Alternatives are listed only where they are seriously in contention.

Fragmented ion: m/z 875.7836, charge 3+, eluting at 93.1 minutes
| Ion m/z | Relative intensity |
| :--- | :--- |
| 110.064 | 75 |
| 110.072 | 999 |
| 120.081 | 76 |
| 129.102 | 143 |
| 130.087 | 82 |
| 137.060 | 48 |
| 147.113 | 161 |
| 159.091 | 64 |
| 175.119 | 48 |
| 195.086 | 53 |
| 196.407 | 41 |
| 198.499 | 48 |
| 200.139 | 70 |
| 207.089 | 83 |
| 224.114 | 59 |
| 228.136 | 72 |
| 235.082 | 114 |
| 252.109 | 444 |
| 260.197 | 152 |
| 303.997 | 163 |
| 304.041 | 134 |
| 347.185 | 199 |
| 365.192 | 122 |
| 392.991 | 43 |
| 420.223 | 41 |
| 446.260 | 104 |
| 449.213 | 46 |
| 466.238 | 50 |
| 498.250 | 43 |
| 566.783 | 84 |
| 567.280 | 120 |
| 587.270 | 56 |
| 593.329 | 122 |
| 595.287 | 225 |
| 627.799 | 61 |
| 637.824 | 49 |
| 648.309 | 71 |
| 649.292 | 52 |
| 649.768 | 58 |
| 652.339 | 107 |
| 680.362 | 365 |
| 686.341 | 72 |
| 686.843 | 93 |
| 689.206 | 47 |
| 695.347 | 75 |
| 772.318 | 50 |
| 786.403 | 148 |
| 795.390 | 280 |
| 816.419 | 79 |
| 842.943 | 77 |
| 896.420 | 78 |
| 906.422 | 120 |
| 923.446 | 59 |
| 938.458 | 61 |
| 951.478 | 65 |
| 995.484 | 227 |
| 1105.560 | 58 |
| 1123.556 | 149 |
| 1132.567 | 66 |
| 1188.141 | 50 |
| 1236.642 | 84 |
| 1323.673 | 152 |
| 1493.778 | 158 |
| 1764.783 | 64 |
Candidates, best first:
* HNLTTSQNVHGISLSIQN(deam)SFGELK	99%
Modifications: deamidation on N18
Formula: C113H181N33O39
Calculated mass: 2624.3194 Da
Residues whose order the peaks leave open: H1-N2, S6-N8, S15-I16, G21-E22
Fragment matches: 147.11 (y1+), 260.20 (y2+), 446.26 (y4+), 593.33 (y5+), 680.36 (y6+), 795.39 (y7+), 923.45 (y8+), 1123.56 (y10+), 1236.64 (y11+), 1323.67 (y12+), 1493.78 (y14+), 252.11 (b2+), 365.19 (b3+), 466.24 (b4+), 567.28 (b5+), 896.42 (b8+), 995.48 (b9+), 498.25 (b9++), 1132.57 (b10+), 566.78 (b10++), 595.29 (b11++), 695.35 (b13++), 129.10 (y1-H2O+), 130.09 (y1-NH3+), 906.42 (y8-NH3+), 1105.56 (y10-H2O+), 235.08 (b2-NH3+), 347.19 (b3-H2O+), 449.21 (b4-NH3+), 686.34 (b13-H2O++), 686.84 (b13-NH3++), 786.40 (b15-H2O++), 842.94 (b16-H2O++), 224.11 (a2+), 195.09 (HG internal), 200.14 (NL-CO internal), 228.14 (NL internal), 110.07 (immonium H), 120.08 (immonium F)

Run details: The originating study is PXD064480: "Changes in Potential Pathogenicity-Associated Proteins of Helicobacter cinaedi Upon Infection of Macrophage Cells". In terms of species, the sample is from Helicobacter cinaedi CCUG 18818 = ATCC BAA-847. Sample details: strain: ATCC BAA-847. The digest was prepared with trypsin. Instrument used: Q Exactive HF.